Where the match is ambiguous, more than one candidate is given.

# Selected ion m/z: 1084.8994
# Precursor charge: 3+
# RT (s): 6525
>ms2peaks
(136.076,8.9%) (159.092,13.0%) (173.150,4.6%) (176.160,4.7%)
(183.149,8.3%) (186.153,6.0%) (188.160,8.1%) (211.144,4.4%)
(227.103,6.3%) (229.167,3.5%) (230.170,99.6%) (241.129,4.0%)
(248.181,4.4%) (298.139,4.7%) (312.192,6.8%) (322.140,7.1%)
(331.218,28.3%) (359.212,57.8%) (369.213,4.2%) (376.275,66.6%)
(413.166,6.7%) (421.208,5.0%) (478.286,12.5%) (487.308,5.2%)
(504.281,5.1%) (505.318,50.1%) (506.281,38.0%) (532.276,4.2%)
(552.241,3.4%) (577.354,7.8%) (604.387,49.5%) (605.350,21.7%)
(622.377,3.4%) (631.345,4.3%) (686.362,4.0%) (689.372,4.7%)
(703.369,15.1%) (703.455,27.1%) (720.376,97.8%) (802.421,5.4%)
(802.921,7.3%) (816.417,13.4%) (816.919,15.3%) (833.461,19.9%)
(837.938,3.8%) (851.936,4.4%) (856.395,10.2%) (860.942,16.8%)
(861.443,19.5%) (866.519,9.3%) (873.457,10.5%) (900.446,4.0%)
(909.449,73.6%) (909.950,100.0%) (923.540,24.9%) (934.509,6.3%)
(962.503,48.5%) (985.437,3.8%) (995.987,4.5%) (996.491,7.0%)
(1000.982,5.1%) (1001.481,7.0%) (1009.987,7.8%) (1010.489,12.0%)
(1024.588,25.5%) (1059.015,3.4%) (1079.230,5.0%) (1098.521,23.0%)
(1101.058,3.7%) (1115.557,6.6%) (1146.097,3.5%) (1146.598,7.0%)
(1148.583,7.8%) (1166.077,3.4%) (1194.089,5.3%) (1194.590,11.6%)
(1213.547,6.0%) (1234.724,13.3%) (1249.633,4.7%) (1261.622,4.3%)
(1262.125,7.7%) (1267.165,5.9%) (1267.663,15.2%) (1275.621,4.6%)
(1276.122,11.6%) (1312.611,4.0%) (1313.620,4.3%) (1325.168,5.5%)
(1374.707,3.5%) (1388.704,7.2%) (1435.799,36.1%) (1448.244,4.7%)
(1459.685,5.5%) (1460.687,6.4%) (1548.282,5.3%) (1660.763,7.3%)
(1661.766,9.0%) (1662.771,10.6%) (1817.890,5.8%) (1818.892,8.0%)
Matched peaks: 376.275 (y1 +K[TMT6plex]); 505.318 (y2 +E); 604.387 (y3 +V); 703.455 (y4 +V); 866.519 (y5 +Y); 923.540 (y6 +G); 1024.588 (y7 +T); 1234.724 (y9 +PI); 1435.799 (y12 +GGS); 1146.097 (y19^2); 1267.165 (y21^2 +LE); 359.212 (b1 +[TMT6plex]-E); 506.281 (b2 +F); 605.350 (b3 +V); 720.376 (b4 +D); 833.461 (b5 +L); 962.503 (b6 +E); 1148.583 (b7 +W); 1249.633 (b8 +T); 703.369 (b9^2 +R); 816.417 (b11^2 +PE); 851.936 (b12^2 +A); 1817.890 (b13 +D); 909.449 (b13^2); 1009.987 (b16^2 +GGS); 1194.089 (b20^2); 1275.621 (b21^2 +Y); 487.308 (y2-18); 504.281 (y7-17^2); 802.921 (y14-17^2); 1388.704 (b9-17); 900.446 (b13-18^2); 1000.982 (b16-18^2); 1001.481 (b16-17^2); 331.218 (a1); 478.286 (a2); 577.354 (a3); 934.509 (a6); 1079.230 (p-17^3); 183.149 (internal PI-28); 211.144 (internal PI); 227.103 (internal PE); 298.139 (internal PEA); 312.192 (internal PIT); 322.140 (internal TGY); 369.213 (internal PITG); 413.166 (internal PEAD); 421.208 (internal TGYV); 532.276 (internal PITGY); 631.345 (internal PITGYV); 136.076 (imm Y); 159.092 (imm W); 230.170 (intact tag); 816.919 (b11^2 isotope); 909.950 (b13^2 isotope); 1010.489 (b16^2 isotope); 1146.598 (y19^2 isotope); 1194.590 (b20^2 isotope); 1267.663 (y21^2 isotope); 1276.122 (b21^2 isotope); 1818.892 (b13 isotope)
ID: [TMT6plex]-EFVDLEWTRPEADGGSPITGYVVEK[TMT6plex] [confident]
Formula: C142[13C]8H228N32[15N]2O46 | Calculated monoisotopic mass: 3251.6756 Da | Matched intensity: 82% | Backbone bonds with an ion: 20 of 24 | Taxon: Drosophila melanogaster | Neutral mass: 3251.676 Da

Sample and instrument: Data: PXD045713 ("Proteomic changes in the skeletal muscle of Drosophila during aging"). Species of origin: Drosophila melanogaster. Conditions of this sample: run type: fraction series; strain: w1118; material: thorax (skeletal muscle), male; mixed conditions: age 1 week and 8 weeks; fraction: 15. Digestion enzyme: trypsin. Spectra from Orbitrap Fusion, fragmentation method HCD.